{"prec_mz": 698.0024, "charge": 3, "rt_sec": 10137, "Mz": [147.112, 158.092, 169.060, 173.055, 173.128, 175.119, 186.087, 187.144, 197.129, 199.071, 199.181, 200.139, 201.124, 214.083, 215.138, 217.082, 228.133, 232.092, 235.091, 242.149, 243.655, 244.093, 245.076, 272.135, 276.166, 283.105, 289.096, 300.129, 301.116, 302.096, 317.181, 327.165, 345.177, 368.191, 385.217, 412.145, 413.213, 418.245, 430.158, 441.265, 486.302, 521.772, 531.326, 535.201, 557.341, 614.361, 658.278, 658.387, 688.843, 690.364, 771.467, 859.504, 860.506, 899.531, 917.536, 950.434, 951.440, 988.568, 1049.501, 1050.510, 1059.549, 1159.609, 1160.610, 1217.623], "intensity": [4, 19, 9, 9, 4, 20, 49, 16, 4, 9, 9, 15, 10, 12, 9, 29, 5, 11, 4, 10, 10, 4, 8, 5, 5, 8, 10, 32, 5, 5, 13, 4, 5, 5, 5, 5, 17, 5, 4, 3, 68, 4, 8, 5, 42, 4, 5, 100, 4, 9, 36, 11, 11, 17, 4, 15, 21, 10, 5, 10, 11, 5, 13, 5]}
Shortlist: {"NANIGSGTC[Carbamidomethyl]GTC[Carbamidomethyl]QLTAPLTR": 0.99}
PTMs: carbamidomethylation on C9 and carbamidomethylation on C12; Elemental formula: C83H142N28O31S2; Theoretical neutral mass: 2090.9837 Da; Precursor mass error: +0.8 ppm; Bonds covered: 13 of 19; Residues the ladder does not order: N1-A2, G5-C9, P17-L18
Annotation: 175.119 y1; 276.166 y2; 486.302 y4; 243.655 y4^2+; 557.341 y5; 658.387 y6; 771.467 y7; 899.531 y8; 1059.549 y9; 1160.610 y10; 1217.623 y11; 186.087 b2; 300.129 b3; 413.213 b4; 441.265 y8-H2O^2+; 521.772 y9-NH3^2+; 169.060 b2-NH3; 283.105 b3-NH3; 158.092 a2; 272.135 a3; 385.217 a4; 187.144 internal-LT-CO; 197.129 internal-LT-H2O; 215.138 internal-LT; 228.133 internal-NI; 242.149 internal-QL; 289.096 internal-C[Carbamidomethyl]Q
Probable second peptide in the scan: KAAFLQSLGAGDES, 2+, precursor 697.35. Ions: 200.139 b2; 235.091 y2; 418.245 b4; 531.326 b5; 535.201 y6; 859.504 b8; 1159.609 b12

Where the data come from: The sample analysed here came from Trichoplax sp. H2. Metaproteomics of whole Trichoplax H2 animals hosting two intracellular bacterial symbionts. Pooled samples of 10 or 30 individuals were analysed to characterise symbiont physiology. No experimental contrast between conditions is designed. Cleavage enzyme: trypsin. The fragmentation method was HCD, and the measurements were made on Q Exactive.